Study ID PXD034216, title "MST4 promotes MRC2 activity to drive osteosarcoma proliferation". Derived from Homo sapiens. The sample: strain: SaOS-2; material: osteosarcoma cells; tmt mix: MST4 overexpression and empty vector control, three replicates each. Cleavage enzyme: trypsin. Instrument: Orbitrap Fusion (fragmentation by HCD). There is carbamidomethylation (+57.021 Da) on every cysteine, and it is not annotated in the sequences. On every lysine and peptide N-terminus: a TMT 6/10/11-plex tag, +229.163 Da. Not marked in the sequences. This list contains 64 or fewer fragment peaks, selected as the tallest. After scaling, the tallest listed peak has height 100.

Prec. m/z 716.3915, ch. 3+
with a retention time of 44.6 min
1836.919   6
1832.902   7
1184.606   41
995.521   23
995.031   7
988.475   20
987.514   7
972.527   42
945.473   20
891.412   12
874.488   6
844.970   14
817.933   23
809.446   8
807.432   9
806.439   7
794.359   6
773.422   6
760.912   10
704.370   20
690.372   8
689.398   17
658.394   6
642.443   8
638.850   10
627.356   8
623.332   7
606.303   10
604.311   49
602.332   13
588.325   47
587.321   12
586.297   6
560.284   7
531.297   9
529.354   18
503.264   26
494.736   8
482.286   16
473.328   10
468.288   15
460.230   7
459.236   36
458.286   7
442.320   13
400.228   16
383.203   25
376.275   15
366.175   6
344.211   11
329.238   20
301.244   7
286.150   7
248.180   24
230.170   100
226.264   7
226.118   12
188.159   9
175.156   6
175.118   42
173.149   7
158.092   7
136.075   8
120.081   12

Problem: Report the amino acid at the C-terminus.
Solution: Arginine [R].

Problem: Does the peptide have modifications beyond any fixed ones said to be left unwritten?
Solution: No modification to report.

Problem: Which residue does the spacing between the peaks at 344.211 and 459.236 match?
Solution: Difference 115.025, in line with aspartate (D) (residue mass 115.027).

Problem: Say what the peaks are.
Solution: y1 +R 175.118, y3 +PQ 400.228, y5 +NL 627.356, y8 +TMI 972.527, y10 +PD 1184.606, y12^2 +FK 844.970, b1 +N 344.211, b2 +D 459.236, b3 +F 606.303, b4^2 +K 482.286, b6^2 +PD 588.325, b7^2 +T 638.850, b8^2 +M 704.370, b9^2 +I 760.912, b10^2 +N 817.933, y1-NH3 158.092, y2-NH3 286.150, y3-NH3 383.203, F immonium 120.081, whole tag 230.170

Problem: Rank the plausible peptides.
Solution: NDFKPDTMINLPQR (0.99)

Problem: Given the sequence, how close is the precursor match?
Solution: Taking 716.3943 as the calculated m/z, the error equals -3.9 ppm.

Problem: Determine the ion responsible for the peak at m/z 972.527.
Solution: The signal at m/z 972.527 is annotated y8: the last 8 residues (TMINLPQR), charge 1+.

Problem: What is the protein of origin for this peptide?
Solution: UPF0606 protein KIAA1549L (KIAA1549L, Q6ZVL6), residues 1210 to 1223.

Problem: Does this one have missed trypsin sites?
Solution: No site was missed.